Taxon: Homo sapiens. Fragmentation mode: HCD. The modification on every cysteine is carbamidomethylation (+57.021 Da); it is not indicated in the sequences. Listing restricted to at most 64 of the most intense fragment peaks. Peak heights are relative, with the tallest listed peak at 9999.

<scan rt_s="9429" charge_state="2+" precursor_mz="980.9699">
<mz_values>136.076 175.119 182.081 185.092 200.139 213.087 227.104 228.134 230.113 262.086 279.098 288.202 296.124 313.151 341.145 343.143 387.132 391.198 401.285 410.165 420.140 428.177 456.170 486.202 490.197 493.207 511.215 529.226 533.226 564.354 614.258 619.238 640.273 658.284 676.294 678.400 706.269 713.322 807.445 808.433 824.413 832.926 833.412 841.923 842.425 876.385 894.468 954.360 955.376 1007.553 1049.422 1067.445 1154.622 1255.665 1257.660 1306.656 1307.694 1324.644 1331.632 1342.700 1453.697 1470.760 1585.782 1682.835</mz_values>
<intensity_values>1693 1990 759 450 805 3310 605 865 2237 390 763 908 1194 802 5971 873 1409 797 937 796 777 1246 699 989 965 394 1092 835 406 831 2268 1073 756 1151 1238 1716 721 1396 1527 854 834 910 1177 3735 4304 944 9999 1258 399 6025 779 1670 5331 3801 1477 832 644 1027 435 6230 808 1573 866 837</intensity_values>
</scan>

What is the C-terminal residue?
It is arginine (R).

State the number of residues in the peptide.
Its length is 16 residues.

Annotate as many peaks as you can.
136.076 → imm Y
175.119 → y1
185.092 → int(DP-CO)
213.087 → int(DP)
279.098 → b2
288.202 → y2
341.145 → int(PDQ)
391.198 → int(NYL)
401.285 → y3
428.177 → int(PDQS)
456.170 → int(DPDQ)
529.226 → int(PDQST)
564.354 → y4
619.238 → b5
676.294 → int(PDQSTF)
678.400 → y5
706.269 → b6
807.445 → y6
832.926 → y14-H2O 2+
833.412 → y14-NH3 2+
841.923 → y14 2+
842.425 → y14 2+ isotope
894.468 → y7
1007.553 → y8
1154.622 → y9
1255.665 → y10
1342.700 → y11
1470.760 → y12
1585.782 → y13
1682.835 → y14

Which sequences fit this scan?
YDPDQSTFISENYLIR
Confidence in the match: 0.99

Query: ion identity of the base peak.
m/z 894.468 represents y7, namely the last 7 residues (SENYLIR), charge 1+.

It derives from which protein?
Dedicator of cytokinesis protein 5 (DOCK5, Q9H7D0), residues 246 to 261.

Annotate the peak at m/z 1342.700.
m/z 1342.700 is due to y11, that is, the last 11 residues (STFISENYLIR), charge 1+.

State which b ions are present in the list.
b2, b5 and b6.